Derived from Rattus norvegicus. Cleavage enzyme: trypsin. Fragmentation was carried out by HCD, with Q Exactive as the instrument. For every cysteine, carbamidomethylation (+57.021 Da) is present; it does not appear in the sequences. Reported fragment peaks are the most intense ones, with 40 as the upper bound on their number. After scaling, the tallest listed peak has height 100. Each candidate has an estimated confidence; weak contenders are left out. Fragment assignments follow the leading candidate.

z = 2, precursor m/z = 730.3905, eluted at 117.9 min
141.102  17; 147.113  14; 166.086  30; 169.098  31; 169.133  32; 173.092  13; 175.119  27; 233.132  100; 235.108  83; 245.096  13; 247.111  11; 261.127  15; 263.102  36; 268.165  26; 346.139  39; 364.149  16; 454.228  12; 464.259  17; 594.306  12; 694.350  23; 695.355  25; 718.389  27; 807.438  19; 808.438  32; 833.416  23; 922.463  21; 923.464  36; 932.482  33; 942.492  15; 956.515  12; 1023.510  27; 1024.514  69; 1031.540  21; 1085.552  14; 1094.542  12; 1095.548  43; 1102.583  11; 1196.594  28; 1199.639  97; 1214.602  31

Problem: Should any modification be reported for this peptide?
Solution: Yes: oxidation on M1.

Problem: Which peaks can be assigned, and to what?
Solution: 175.119 y1 | 233.132 a2 | 261.127 b2 | 268.165 internal PAV | 718.389 y6 | 833.416 y7 | 932.482 y8 | 1031.540 y9 | 1085.552 y10-17 | 1102.583 y10 | 1199.639 y11

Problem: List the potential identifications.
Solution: M[Oxidation]IPAVVDGEFLPR [0.90]
Likely also present: DFTATDLTEFAAR, 2+, precursor 729.35. Ions: 263.102 b2 | 364.149 b3 | 464.259 y4 | 694.350 y6 | 807.438 y7 | 922.463 y8 | 1023.510 y9 | 1094.542 y10